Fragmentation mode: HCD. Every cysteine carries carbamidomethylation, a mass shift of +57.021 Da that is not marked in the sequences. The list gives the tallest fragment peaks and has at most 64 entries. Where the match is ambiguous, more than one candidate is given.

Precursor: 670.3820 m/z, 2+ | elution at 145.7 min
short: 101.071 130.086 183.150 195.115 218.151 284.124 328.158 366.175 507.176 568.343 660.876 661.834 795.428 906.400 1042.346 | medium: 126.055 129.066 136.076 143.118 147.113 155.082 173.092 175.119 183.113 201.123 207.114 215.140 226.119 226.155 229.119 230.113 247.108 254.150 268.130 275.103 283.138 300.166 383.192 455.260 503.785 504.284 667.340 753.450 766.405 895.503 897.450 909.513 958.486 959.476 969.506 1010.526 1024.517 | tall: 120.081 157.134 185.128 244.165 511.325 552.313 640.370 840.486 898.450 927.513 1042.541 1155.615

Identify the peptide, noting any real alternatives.
1) ALLDSSLEGPLPK: 0.90

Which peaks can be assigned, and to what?
m/z 130.086: y1-NH3+
m/z 147.113: y1+
m/z 155.082: internal GP
m/z 157.134: a2+
m/z 183.113: internal SL-H2O
m/z 185.128: b2+
m/z 201.123: internal SL
m/z 226.155: y2-H2O+
m/z 229.119: internal LD
m/z 244.165: y2+
m/z 284.124: internal EGP
m/z 455.260: y9-H2O++
m/z 511.325: y5+
m/z 640.370: y6+
m/z 753.450: y7+
m/z 840.486: y8+
m/z 927.513: y9+
m/z 1042.541: y10+
m/z 1155.615: y11+

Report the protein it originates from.
Symplekin (SYMPK, Q92797), residues 1217 to 1229.

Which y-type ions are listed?
y1, y2, y5, y6, y7, y8, y9, y10 and y11.

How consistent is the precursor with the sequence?
The error is +7.4 ppm relative to the theoretical m/z of 670.3770.

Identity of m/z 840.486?
At m/z 840.486 the ion is y8+, which denotes the last 8 residues (SLEGPLPK), charge 1+.